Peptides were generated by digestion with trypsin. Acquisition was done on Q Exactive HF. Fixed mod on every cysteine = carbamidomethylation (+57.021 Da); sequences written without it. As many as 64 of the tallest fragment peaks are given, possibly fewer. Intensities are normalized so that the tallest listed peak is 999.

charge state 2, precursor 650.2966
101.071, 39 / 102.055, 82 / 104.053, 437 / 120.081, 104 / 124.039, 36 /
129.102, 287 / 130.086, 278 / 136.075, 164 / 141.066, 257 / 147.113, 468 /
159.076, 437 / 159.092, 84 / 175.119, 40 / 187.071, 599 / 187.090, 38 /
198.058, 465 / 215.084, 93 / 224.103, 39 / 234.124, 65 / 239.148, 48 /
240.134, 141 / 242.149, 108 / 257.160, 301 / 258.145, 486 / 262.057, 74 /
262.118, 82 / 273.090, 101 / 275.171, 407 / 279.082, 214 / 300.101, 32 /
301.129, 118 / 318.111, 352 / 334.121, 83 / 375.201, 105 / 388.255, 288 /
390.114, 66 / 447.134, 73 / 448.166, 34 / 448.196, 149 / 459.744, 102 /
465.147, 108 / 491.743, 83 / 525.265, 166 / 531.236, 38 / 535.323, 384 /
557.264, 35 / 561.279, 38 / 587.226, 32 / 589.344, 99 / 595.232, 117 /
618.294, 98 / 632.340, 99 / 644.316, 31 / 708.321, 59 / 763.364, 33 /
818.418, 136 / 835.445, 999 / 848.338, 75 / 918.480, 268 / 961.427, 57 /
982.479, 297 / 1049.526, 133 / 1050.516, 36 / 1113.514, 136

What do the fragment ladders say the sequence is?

At charge 2+, a precursor m/z of 650.2966 gives a neutral mass of 1298.579 Da.

y series | from C-terminus | start H2O + H+ (19.018):
y1 147.113: +128.095 = K
y2 275.171: +128.058 = Q
y3 388.255: +113.084 = L/I
y4 535.323: +147.068 = F
y6 835.445: +300.122 = a mass that would fit H + Y, or N + W
y7 982.479: +147.034 = M(+15.99)
y8 1113.514: +131.035 = M
Last y ion to whole peptide (MH+): 186.07 = a mass that would fit W, or A + D, or E + G

For the b series, read from the N-terminus and start from a proton (1.007):
b ion 187.071: +186.064 = a mass that would fit W, or A + D, or E + G
b ion 318.111: +131.040 = M
b ion 465.147: +147.036 = M(+15.99)

From these steps alone: (186.064 Da)MM(ox)(300.122 Da)FLQK. L stands for leucine or isoleucine, which have the same mass.

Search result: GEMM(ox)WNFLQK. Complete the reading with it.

GE accounts for the 186.064 gap (calc. 186.064).
WN accounts for the 300.122 gap (calc. 300.122).
Whole peptide: calculated 1298.579 Da, measured 1298.579.

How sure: 99%
Explained peaks: 147.11 y1 +K | 275.17 y2 +Q | 388.26 y3 +L | 535.32 y4 +F | 835.45 y6 +WN | 982.48 y7 +M(ox) | 491.74 y7 2+ | 1113.51 y8 +M | 557.26 y8 2+ | 187.07 b2 +GE | 318.11 b3 +M | 465.15 b4 +M(ox) | 129.10 y1-H2O | 130.09 y1-NH3 | 257.16 y2-H2O | 258.15 y2-NH3 | 632.34 y5-NH3 | 818.42 y6-NH3 | 918.48 y7-CH4SO | 459.74 y7-CH4SO 2+ | 1049.53 y8-CH4SO | 525.27 y8-CH4SO 2+ | 300.10 b3-H2O | 447.13 b4-H2O | 587.23 b5-CH4SO | 848.34 b7-CH4SO | 961.43 b8-CH4SO | 159.08 a2 | 618.29 precursor-CH4SO 2+ | 234.12 internal NF-CO | 242.15 internal LQ | 262.12 internal NF | 279.08 internal MM(ox) | 301.13 internal WN | 334.12 internal M(ox)W | 375.20 internal NFL | 448.17 internal M(ox)WN | 448.20 internal WNF | 561.28 internal WNFL | 595.23 internal M(ox)WNF | 101.07 imm Q | 102.06 imm E | 104.05 imm M | 120.08 imm F | 159.09 imm W